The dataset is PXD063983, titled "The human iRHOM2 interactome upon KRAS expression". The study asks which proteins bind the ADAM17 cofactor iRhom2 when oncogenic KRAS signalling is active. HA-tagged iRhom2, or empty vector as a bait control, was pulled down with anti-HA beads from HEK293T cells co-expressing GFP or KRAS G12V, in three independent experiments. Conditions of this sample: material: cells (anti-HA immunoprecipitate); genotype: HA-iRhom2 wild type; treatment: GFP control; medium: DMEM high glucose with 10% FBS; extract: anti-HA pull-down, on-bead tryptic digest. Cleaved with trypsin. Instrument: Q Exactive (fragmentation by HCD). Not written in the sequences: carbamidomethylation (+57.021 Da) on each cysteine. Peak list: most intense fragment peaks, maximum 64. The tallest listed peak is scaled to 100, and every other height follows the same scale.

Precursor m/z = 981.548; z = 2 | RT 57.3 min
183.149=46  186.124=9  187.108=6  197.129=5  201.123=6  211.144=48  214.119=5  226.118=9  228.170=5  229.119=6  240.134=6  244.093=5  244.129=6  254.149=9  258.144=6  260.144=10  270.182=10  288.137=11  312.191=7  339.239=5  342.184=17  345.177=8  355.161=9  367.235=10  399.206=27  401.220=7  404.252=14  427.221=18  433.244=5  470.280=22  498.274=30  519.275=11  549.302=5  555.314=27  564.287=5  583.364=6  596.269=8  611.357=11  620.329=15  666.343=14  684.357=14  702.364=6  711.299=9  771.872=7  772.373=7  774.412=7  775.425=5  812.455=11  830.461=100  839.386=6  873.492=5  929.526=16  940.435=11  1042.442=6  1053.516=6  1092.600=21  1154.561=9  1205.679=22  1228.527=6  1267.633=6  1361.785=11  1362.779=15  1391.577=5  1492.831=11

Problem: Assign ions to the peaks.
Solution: {"y3 +KEK": 404.252, "y4 +D": 519.275, "y5 +T": 620.329, "y7 +PL": 830.461, "y8 +V": 929.526, "y9 +Y": 1092.600, "y10 +I": 1205.679, "y12 +GV": 1361.785, "y13 +M": 1492.831, "b2 +MK": 260.144, "b4 +PL": 470.280, "y2-H2O": 258.144, "y7-H2O": 812.455, "int. GVI": 270.182, "int. MGV": 288.137, "int. PLT": 312.191, "int. KPL": 339.239, "int. PLM": 342.184, "int. TDK": 345.177, "int. PLMG": 399.206, "int. LMGV": 401.220, "int. PLTD": 427.221, "int. GVIY": 433.244, "int. PLMGV": 498.274, "int. PLTDK": 555.314, "int. PLMGVI": 611.357, "int. PLTDKE": 684.357, "y12 iso1": 1362.779}

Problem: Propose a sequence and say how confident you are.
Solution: MKPLMGVIYVPLTDKEK
ID confidence: 99%

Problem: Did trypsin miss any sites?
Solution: 1 left uncut: after K15.

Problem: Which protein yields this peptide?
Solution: Protein-L-isoaspartate(D-aspartate) O-methyltransferase (PCMT1, P22061), residues 205 to 221.